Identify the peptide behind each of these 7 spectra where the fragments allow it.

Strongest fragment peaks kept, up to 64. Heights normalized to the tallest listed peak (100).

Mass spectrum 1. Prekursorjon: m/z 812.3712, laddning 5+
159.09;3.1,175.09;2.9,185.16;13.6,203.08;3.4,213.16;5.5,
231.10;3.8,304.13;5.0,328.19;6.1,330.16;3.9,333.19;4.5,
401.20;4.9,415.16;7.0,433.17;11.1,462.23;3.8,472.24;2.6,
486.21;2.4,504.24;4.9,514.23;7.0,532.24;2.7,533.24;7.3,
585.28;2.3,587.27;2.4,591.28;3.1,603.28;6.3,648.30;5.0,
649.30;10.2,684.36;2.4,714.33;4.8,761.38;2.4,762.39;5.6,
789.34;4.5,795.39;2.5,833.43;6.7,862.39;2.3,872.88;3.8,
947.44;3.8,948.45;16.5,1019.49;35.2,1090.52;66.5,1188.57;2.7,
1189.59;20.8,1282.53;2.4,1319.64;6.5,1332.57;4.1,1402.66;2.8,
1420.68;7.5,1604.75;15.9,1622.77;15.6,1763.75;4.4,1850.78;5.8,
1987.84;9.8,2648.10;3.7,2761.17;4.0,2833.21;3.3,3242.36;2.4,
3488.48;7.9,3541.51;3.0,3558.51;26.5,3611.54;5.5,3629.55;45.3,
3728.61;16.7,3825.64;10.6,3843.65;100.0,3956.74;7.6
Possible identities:
  VIDVAAGSTHC(cam)LALTEDSEVHSWGSNDQC(cam)QHFDTLR as its M+2 isotope | 90%
Fragment ions:
- imm(W), 159.09
- a2, 185.16
- b2, 213.16
- int TE, 231.10
- b3, 328.19
- int DTL, 330.16
- y13++, 789.34
- y14, 1763.75
- y15, 1850.78
- y16, 1987.84
- y22, 2648.10
- y23, 2761.17
- y27, 3242.36
- y31-NH3, 3541.51
- y31, 3558.51
- y32-H2O, 3611.54
- y32, 3629.55
- y33, 3728.61
- y34-H2O, 3825.64
- y34, 3843.65
- y35, 3956.74

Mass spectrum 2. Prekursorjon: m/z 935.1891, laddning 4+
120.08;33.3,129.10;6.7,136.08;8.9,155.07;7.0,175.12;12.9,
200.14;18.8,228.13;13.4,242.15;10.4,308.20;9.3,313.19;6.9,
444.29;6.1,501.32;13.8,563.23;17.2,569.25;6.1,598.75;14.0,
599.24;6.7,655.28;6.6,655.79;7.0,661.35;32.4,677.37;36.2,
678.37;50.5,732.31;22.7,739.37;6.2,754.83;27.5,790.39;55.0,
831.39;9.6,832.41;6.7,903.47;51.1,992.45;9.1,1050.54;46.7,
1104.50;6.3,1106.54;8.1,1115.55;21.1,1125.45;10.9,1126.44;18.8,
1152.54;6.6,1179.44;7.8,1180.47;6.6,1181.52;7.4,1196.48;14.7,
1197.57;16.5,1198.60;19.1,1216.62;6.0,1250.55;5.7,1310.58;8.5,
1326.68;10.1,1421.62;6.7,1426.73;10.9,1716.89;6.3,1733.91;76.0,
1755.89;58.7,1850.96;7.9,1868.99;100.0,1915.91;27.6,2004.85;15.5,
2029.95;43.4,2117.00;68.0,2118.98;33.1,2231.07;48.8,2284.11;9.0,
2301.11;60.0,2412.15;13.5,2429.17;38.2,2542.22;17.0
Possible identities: unknown

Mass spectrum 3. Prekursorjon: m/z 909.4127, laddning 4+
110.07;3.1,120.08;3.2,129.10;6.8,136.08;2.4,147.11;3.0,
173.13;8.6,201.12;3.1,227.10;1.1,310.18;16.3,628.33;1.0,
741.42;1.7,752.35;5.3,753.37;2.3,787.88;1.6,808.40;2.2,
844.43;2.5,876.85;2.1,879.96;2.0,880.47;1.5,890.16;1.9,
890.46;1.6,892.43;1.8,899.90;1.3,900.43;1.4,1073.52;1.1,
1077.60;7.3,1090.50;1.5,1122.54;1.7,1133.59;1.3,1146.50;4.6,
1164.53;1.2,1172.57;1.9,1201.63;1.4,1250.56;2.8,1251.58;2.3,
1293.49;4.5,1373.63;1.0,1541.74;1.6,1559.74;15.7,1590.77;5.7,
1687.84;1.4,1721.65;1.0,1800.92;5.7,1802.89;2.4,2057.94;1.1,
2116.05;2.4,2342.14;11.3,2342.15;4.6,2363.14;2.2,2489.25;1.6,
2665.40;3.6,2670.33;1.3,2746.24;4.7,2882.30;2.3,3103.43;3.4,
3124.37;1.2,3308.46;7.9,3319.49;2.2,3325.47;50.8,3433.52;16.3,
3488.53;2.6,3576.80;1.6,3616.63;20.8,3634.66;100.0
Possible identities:
  SIDDTSNFDEFPESDILKPTVATSNHPETDYK with a sodium ion in place of a proton (+21.982 Da); the site is not settled | 40%
Fragment ions:
- imm(H), 110.07
- imm(F), 120.08
- y1-H2O, 129.10
- imm(Y), 136.08
- y1, 147.11
- a2, 173.13
- b2, 201.12
- int PE, 227.10
- y2, 310.18
- y6, 752.35
- y15++, 844.43
- y9, 1090.50
- b11, 1293.49
- b25++, 1373.63
- y14-H2O, 1541.74
- y14, 1559.74
- y15, 1687.84
- b15, 1721.65
- y16, 1800.92
- y19, 2116.05
- y21, 2342.15
- y22, 2489.25
- b25, 2746.24
- y27, 3103.43
- b30-NH3, 3308.46
- y29, 3319.49
- b30, 3325.47
- b31, 3488.53
- prec, 3634.66

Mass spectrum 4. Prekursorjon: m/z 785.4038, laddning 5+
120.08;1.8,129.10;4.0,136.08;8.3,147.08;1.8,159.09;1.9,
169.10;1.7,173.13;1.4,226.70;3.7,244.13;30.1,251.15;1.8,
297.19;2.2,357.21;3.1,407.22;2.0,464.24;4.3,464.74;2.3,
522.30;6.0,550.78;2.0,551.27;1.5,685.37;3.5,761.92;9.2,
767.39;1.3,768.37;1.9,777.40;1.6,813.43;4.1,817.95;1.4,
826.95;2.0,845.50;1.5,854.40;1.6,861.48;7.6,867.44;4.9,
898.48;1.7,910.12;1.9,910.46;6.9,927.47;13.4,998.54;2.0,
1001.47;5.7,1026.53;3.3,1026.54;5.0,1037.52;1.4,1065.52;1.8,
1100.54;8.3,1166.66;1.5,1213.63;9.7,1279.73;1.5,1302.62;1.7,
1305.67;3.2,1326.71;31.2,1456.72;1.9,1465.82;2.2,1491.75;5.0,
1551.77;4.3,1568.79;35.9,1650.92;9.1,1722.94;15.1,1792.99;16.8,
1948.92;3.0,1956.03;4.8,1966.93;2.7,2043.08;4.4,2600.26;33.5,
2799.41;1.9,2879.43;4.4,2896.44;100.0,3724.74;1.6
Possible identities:
  LHSAIYQNVPAKPGAC(cam)GDSYAAQGWLAFIVEYIRR as its M+1 isotope | 99%
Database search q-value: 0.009
Fragment ions:
- imm(F), 120.08
- imm(Y), 136.08
- imm(W), 159.09
- int PA, 169.10
- b2, 251.15
- int PAK, 297.19
- b7++, 407.22
- b8++, 464.24
- b5, 522.30
- b6, 685.37
- y12++, 761.92
- b7, 813.43
- y14++, 861.48
- y23+++, 867.44
- y24+++, 910.12
- b8-NH3, 910.46
- b8, 927.47
- a9, 998.54
- b9, 1026.54
- b20++, 1065.52
- y9, 1166.66
- y10, 1279.73
- y11, 1465.82
- y13, 1650.92
- y15, 1792.99
- b19-H2O, 1948.92
- y16, 1956.03
- b19, 1966.93
- y17, 2043.08
- y23, 2600.26
- y25, 2799.41
- y26-NH3, 2879.43
- y26, 2896.44

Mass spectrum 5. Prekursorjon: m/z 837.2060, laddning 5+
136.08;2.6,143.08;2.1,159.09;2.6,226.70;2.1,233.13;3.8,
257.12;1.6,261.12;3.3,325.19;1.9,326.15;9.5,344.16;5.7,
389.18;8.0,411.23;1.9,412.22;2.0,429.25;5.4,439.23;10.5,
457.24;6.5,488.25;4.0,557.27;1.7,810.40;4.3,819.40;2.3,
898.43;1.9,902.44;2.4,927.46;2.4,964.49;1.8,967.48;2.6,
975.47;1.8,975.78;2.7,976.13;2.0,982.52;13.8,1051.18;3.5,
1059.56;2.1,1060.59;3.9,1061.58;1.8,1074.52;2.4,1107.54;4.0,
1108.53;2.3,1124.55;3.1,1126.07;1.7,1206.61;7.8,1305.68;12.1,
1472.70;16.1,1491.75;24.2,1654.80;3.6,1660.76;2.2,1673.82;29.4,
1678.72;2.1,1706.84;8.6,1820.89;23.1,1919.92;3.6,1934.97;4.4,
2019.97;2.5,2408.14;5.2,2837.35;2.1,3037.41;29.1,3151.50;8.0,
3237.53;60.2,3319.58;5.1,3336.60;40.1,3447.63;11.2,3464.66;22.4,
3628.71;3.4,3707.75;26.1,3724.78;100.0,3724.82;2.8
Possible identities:
  SQVAAESTAGLDQQFVGLDLKSSDNQNGGGNTESILHFVF as its M+1 isotope | 35%
  SQVAAESTAGLDQQFVGLDLKSSDNQN(deam)GGGNTESILHFVF | 15%
  SQVAAESTAGLDQQFVGLDLKSSDN(deam)QNGGGNTESILHFVF | 5%
Fragment ions (first sequence):
- y3, 412.22
- a5, 429.25
- b5-H2O, 439.23
- b5, 457.24
- y15++, 810.40
- b10, 902.44
- y10, 1206.61
- y14, 1491.75
- b33, 3319.58
- y31, 3336.60
- y35-NH3, 3707.75
- y35, 3724.78

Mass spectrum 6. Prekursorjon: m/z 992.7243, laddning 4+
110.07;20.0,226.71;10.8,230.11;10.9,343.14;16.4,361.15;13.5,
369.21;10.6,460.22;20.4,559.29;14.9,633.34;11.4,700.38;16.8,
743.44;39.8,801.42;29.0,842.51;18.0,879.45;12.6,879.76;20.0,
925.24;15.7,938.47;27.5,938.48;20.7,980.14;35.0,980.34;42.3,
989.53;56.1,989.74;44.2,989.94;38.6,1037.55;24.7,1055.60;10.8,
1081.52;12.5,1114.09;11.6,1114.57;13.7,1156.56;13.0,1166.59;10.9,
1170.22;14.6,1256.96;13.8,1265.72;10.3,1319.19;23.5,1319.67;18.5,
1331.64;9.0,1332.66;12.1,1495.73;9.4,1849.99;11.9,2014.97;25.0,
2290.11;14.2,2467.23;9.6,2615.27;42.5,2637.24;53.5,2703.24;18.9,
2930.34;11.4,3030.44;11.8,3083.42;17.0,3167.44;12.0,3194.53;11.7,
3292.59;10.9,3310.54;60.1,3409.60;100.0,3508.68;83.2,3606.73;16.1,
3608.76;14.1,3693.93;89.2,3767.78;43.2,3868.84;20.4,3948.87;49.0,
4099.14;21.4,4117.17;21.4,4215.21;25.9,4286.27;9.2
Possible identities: no reliable match

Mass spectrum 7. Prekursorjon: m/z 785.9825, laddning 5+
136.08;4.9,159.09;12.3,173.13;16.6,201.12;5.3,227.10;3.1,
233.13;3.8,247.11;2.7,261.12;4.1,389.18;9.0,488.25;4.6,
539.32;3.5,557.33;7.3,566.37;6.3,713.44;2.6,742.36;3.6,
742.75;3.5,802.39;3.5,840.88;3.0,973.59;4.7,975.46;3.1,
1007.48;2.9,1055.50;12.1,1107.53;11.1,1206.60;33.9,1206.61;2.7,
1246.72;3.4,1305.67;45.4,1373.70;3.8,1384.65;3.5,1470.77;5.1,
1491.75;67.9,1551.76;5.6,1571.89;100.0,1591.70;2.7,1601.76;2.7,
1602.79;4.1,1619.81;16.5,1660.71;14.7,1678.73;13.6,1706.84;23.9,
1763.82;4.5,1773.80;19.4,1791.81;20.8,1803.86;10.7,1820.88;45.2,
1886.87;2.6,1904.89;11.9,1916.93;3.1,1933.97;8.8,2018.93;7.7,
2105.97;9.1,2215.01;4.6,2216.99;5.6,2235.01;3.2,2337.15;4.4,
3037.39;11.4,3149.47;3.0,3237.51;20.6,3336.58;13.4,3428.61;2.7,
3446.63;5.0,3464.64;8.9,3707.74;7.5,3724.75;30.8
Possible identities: unidentified

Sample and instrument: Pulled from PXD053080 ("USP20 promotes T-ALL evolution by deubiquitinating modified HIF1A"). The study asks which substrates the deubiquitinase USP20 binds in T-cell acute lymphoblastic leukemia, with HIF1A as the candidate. Cleaved with trypsin. Acquisition instrument: Orbitrap Exploris 480. The software merged each recognised isotope cluster into one peak at charge 1.